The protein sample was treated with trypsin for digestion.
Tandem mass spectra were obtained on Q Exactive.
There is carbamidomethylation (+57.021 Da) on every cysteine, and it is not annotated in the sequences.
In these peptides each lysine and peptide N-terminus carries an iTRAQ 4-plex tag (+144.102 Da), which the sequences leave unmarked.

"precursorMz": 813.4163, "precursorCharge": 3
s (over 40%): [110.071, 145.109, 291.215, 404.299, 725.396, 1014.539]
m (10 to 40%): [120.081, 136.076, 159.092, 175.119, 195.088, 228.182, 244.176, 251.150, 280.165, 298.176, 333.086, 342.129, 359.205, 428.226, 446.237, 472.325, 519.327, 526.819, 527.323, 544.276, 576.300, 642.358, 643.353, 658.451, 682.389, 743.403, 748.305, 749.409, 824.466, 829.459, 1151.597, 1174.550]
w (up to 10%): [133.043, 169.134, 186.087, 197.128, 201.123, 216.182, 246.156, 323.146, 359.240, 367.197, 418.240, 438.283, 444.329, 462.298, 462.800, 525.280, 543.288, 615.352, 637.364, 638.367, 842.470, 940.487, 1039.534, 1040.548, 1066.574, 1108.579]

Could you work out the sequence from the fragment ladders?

The precursor is at m/z 813.4163, its charge is 3+, and its neutral mass is 2437.227 Da.

The y series goes from the C-terminus, and its starting value is water plus a proton (19.018):
y1 291.215: +272.197 = K(+144.10)
y2 404.299: +113.084 = L/I
y3 519.327: +115.028 = D
y4 682.389: +163.062 = Y
y5 829.459: +147.070 = F
y7 1014.539: +185.080 = a gap, perhaps A + N, or G + Q
y8 1151.597: +137.058 = H
Intact peptide (MH+) less the final y ion: 1286.64 = unidentified residues

Starting from a proton (1.007), the b series reads from the N-terminus:
b1 244.176: +243.169 = V with the terminal +144.10
b2 359.205: +115.029 = D
b3 446.237: +87.032 = S
b4 543.288: +97.051 = P
b5 642.358: +99.070 = V
b6 743.403: +101.045 = T
b7 842.470: +99.067 = V
b? 1174.550: +332.080 = unidentified residues

Between the cleavages of b 1174.550 and y 1151.597, by the precursor mass: 113.09 = L/I

From these steps alone: VDSPVTV[332.080]LH[185.080]FYDLK. Mass does not tell L from I, so L stands for either.

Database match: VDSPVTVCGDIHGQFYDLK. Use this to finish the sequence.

C[Carbamidomethyl]GD accounts for the 332.080 gap (calc. 332.079).
GQ accounts for the 185.080 gap (calc. 185.080).
Peptide mass: 2437.219 Da (calculated).

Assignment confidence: confident
Peak annotations: 291.215 (y1); 404.299 (y2); 519.327 (y3); 682.389 (y4); 829.459 (y5); 1014.539 (y7); 1151.597 (y8); 576.300 (y8 2+); 244.176 (b1); 359.205 (b2); 446.237 (b3); 543.288 (b4); 642.358 (b5); 743.403 (b6); 842.470 (b7); 1174.550 (b10); 940.487 (y6-NH3); 428.226 (b3-H2O); 525.280 (b4-H2O); 725.396 (b6-H2O); 824.466 (b7-H2O); 216.182 (a1); 418.240 (a3); 169.134 (internal PV-CO); 186.087 (internal GQ); 195.088 (internal HG); 197.128 (internal PV); 201.123 (internal VT); 251.150 (internal IH); 280.165 (internal PVT-H2O); 298.176 (internal PVT); 323.146 (internal HGQ); 333.086 (internal CGD); 110.071 (imm(H)); 120.081 (imm(F)); 133.043 (imm(C(cam))); 136.076 (imm(Y)); 145.109 (cleaved tag)